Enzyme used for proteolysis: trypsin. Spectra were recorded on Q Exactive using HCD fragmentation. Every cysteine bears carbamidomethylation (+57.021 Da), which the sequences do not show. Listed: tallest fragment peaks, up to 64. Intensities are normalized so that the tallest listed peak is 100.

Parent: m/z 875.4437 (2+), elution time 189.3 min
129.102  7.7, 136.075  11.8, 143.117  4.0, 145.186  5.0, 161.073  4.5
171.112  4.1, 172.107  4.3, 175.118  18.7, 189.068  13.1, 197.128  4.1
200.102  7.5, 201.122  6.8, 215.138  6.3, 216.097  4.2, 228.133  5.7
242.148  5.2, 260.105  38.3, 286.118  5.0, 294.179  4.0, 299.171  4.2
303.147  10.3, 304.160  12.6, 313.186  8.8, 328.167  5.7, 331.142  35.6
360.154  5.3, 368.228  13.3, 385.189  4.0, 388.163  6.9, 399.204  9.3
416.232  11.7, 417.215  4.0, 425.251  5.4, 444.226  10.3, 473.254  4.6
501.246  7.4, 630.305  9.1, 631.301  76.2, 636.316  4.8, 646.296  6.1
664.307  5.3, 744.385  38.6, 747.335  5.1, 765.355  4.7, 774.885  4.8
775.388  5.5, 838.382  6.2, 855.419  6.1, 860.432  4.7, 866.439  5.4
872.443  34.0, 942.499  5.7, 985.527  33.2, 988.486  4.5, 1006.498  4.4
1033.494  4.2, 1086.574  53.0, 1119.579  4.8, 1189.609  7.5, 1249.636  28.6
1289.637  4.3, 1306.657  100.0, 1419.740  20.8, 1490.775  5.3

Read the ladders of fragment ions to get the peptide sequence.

Precursor m/z = 875.4437, charge = 2+, neutral mass = 1748.873 Da.

With water plus a proton (19.018) as the starting point, the y ladder from the C-terminus reads:
y1 175.118: +156.100 = R
y2 304.160: +129.042 = E
y? 631.301: +327.141 = a gap, left open
y? 744.385: +113.084 = L/I
y? 872.443: +128.058 = Q
y? 985.527: +113.084 = L/I
y? 1086.574: +101.047 = T
y? 1249.636: +163.062 = Y
y? 1306.657: +57.021 = G
y? 1419.740: +113.083 = L/I
y? 1490.775: +71.035 = A
The gap from the last y ion to the whole peptide (MH+) is 259.11, which corresponds to possibly C(+57.02) + V, or M + Q (order not shown)

Series: b; read from: N-terminus; start: a proton (1.007):
b2 189.068: +188.061 = possibly G + M, or S + T (order not shown)
b3 260.105: +71.037 = A
b4 331.142: +71.037 = A
b5 444.226: +113.084 = L/I
b6 501.246: +57.020 = G
b7 664.307: +163.061 = Y
b8 765.355: +101.048 = T
b10 1006.498: +241.143 = possibly L/I + Q (order not shown)
b11 1119.579: +113.081 = L/I

That gives <gap 188.061>AALGYTLQL<gap 327.141>ER; these steps do not settle the rest. Leu and Ile weigh the same, so both are written L.

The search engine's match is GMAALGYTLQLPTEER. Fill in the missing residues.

GM weighs 188.062, for the gap of 188.061.
PTE weighs 327.143, for the gap of 327.141.
The peptide's calculated mass is 1748.877 Da.

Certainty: 0.99
Interpreted peaks: 175.118: y1 | 304.160: y2 | 631.301: y5 | 744.385: y6 | 872.443: y7 | 985.527: y8 | 1086.574: y9 | 1249.636: y10 | 1306.657: y11 | 1419.740: y12 | 1490.775: y13 | 189.068: b2 | 260.105: b3 | 331.142: b4 | 444.226: b5 | 501.246: b6 | 664.307: b7 | 765.355: b8 | 1006.498: b10 | 1119.579: b11 | 855.419: y7-NH3 | 1289.637: y11-NH3 | 646.296: b7-H2O | 860.432: b9-H2O | 988.486: b10-H2O | 161.073: a2 | 303.147: a4 | 416.232: a5 | 473.254: a6 | 636.316: a7 | 866.439: parent-H2O++ | 143.117: int LG-CO | 171.112: int LG | 197.128: int TL-H2O | 215.138: int TL | 242.148: int LQ | 313.186: int AALG | 136.075: Imm-Y